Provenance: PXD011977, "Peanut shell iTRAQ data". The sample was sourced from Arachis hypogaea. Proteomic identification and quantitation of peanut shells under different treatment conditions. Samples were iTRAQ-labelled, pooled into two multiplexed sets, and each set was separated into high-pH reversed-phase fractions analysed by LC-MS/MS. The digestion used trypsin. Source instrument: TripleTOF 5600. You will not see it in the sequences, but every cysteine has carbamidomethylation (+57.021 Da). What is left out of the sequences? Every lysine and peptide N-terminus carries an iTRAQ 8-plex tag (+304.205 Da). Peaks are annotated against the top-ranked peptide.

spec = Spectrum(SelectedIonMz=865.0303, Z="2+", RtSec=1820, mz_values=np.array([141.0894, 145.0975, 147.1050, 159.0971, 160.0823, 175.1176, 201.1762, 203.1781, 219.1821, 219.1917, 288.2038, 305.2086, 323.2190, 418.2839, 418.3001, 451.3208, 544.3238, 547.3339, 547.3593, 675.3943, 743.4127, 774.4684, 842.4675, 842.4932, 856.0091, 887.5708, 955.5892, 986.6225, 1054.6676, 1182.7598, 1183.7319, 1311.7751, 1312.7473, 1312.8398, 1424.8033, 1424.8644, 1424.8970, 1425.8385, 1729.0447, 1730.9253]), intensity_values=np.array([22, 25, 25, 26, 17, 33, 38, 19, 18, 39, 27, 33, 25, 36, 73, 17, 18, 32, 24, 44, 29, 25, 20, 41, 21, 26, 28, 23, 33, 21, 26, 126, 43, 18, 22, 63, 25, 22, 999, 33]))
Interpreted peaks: {"175.1176": "y1 +R", "544.3238": "y5", "743.4127": "y7 +AQ", "842.4932": "y8 +V", "418.3001": "b1 +I", "547.3339": "b2 +E", "675.3943": "b3 +Q", "774.4684": "b4 +V", "986.6225": "b6 +IV", "856.0091": "p-H2O++"}
Potential peptides:
* IEQVIVAQAAVQR [99%]
Modified residues: only the fixed ones
Theoretical neutral mass: 1728.0201 Da
Error: +15.0 ppm
Intensity explained: 15%
Stretches of unproven order: A7-Q8, A9-Q12